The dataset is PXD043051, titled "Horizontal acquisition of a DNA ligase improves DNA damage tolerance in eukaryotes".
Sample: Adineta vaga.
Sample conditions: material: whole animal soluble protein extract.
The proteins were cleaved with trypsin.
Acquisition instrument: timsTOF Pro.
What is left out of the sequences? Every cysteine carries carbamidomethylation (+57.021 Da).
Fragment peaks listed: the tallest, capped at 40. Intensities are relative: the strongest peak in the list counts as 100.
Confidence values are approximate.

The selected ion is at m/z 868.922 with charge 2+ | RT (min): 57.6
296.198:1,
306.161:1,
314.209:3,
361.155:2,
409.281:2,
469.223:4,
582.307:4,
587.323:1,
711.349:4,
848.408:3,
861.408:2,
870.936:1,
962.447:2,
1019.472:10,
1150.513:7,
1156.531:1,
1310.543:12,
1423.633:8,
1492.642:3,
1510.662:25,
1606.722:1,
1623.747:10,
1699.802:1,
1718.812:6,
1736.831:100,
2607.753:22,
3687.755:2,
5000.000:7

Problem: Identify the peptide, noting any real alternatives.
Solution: ILSLCMGNHELYMR [very high]

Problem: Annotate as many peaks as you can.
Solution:
306.161  y(2)
469.223  y(3)
582.307  y(4)
711.349  y(5)
848.408  y(6)
962.447  y(7)
1019.472  y(8)
1150.513  y(9)
1310.543  y(10)
1423.633  y(11)
1510.662  y(12)
1623.747  y(13)
314.209  b(3)
587.323  b(5)
1492.642  y(12)-H2O
1606.722  y(13)-NH3
296.198  b(3)-H2O
409.281  b(4)-H2O
1736.831  precursor
361.155  internal SLC